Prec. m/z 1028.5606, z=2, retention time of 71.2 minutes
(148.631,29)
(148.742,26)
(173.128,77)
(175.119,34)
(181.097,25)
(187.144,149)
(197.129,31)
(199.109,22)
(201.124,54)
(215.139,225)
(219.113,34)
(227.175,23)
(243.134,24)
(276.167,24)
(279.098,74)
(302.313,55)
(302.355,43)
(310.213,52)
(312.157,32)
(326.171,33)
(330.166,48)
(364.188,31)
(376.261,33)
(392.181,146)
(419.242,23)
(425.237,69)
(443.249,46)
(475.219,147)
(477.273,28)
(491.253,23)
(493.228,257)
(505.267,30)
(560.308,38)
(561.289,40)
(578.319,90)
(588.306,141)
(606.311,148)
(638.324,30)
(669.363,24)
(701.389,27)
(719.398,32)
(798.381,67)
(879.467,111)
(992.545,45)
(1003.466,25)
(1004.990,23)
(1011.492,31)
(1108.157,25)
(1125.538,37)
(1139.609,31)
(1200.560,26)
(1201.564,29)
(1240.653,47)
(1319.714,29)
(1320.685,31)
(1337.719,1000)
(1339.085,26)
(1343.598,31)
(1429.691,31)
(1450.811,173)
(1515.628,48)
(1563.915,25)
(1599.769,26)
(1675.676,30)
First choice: TIYDIIPTFLGALFGSTAR [0.95]
PTMs: none
Theoretical neutral mass: 2055.1041 Da
Precursor error: +1.2 ppm
Intensity explained: 70%
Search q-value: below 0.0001
Precursor neutral mass: 2055.107 Da
Assignments:
175.12 → y1
491.25 → y5
638.32 → y6
879.47 → y9
992.55 → y10
1139.61 → y11
1240.65 → y12
1337.72 → y13
669.36 → y13^2
1450.81 → y14
215.14 → b2
493.23 → b4
606.31 → b5
719.40 → b6
1319.71 → y13-H2O
1320.69 → y13-NH3
197.13 → b2-H2O
475.22 → b4-H2O
588.31 → b5-H2O
701.39 → b6-H2O
187.14 → a2
578.32 → a5
181.10 → int(PT-H2O)
199.11 → int(PT)
227.18 → int(II)
279.10 → int(YD)
392.18 → int(IYD)
505.27 → int(IYDI)

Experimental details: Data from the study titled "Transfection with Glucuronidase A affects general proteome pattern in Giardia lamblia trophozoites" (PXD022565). Species of origin: Giardia duodenalis assemblage B. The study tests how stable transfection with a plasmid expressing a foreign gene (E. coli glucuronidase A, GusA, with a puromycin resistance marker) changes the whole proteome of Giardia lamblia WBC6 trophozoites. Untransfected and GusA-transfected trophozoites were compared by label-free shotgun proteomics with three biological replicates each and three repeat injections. Sample conditions: strain: WBC6; material: trophozoites; genotype: wild type (untransfected); medium: modified TYI-S-33. Digested with trypsin. Tandem mass spectra were obtained on Q Exactive HF by means of HCD fragmentation.